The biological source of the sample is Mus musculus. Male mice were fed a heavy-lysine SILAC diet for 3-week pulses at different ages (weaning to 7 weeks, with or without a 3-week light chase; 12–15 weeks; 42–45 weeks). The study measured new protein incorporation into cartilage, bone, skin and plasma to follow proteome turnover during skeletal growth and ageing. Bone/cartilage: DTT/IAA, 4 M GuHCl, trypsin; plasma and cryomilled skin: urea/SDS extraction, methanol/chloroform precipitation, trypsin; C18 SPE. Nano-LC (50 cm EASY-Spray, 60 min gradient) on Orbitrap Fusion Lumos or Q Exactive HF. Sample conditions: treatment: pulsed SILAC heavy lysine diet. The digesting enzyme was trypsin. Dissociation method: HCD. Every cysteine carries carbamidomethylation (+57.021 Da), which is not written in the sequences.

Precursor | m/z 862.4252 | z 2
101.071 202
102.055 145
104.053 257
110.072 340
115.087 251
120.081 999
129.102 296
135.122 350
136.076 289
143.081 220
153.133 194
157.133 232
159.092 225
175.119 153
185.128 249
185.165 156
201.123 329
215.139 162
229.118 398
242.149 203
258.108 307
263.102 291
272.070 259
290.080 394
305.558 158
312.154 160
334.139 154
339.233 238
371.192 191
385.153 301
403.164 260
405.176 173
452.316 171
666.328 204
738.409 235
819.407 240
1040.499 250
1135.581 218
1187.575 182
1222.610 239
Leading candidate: ECLVSPSTAITTWMK (prob. 90%)
Formula: C75H122N18O24S2
Calculated mass: 1722.8321 Da
Error: +2.2 ppm
Share of listed intensity explained: 32%
Bond coverage: 5 of 14
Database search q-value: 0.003
Source protein: Titin (Ttn, A2ASS6)
Precursor neutral mass: 1722.836 Da
Peptide ends: one end was not made by the enzyme
Matched peaks:
101.071 202 n/a
102.055 145 a(1)
104.053 257 imm M
110.072 340 n/a
115.087 251 n/a
120.081 999 n/a
129.102 296 y(1)-H2O
135.122 350 n/a
136.076 289 n/a
143.081 220 n/a
153.133 194 n/a
157.133 232 n/a
159.092 225 imm W
175.119 153 n/a
185.128 249 n/a
185.165 156 n/a
201.123 329 n/a
215.139 162 n/a
229.118 398 n/a
242.149 203 n/a
258.108 307 n/a
263.102 291 n/a
272.070 259 b(2)-H2O
290.080 394 b(2)
305.558 158 n/a
312.154 160 n/a
334.139 154 n/a
339.233 238 n/a
371.192 191 internal VSPS
385.153 301 b(3)-H2O
403.164 260 b(3)
405.176 173 n/a
452.316 171 n/a
666.328 204 y(5)
738.409 235 n/a
819.407 240 n/a
1040.499 250 b(10)-H2O
1135.581 218 y(10)
1187.575 182 n/a
1222.610 239 y(11)